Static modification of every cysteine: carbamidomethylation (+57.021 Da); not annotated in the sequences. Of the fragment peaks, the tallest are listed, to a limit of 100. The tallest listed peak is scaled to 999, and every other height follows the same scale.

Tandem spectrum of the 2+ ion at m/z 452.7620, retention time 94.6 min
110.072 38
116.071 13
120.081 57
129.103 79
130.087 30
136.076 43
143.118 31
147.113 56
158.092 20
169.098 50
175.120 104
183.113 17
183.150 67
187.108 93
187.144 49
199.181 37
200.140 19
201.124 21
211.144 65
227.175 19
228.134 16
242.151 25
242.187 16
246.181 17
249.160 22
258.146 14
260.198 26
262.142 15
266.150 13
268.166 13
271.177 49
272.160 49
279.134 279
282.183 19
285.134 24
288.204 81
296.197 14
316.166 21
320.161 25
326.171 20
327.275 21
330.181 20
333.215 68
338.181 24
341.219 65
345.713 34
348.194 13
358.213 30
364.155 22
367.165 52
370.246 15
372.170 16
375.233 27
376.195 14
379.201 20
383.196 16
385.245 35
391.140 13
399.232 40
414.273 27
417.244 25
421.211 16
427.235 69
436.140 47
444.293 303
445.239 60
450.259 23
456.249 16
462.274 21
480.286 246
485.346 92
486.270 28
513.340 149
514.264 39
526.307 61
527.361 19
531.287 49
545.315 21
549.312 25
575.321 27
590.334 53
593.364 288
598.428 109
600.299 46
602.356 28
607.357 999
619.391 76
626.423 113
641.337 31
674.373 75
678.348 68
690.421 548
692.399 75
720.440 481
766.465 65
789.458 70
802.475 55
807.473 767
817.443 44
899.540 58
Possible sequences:
1) VDPLFSVK - 99%
Backbone bonds with an ion: 6 of 7 | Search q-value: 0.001 | Species: Toxoplasma gondii | Neutral mass: 903.509 Da
Explained peaks: 690.421 y6, 593.364 y5, 480.286 y4, 187.108 a2, 129.103 y1-18, 333.215 y3, 120.081 Imm-F, 147.113 y1, 345.713 y6(2+), 641.337 b6-18, 130.087 y1-17, 462.274 y4-18, 246.181 y2

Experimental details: The study's record names Homo sapiens and Toxoplasma gondii RH. Experimental condition: strain: RH AP2XII-1 mAID / AP2XI-2 mAID; material: infected human foreskin fibroblast cells; genotype: AP2XII-1 and AP2XI-2 conditional double knockdown (auxin-inducible degron); treatment: indole-3-acetic acid (AP2 depletion); time: 48 h; medium: DMEM with 10% fetal bovine serum. The sample was digested using trypsin. Instrument for these spectra: Q Exactive HF.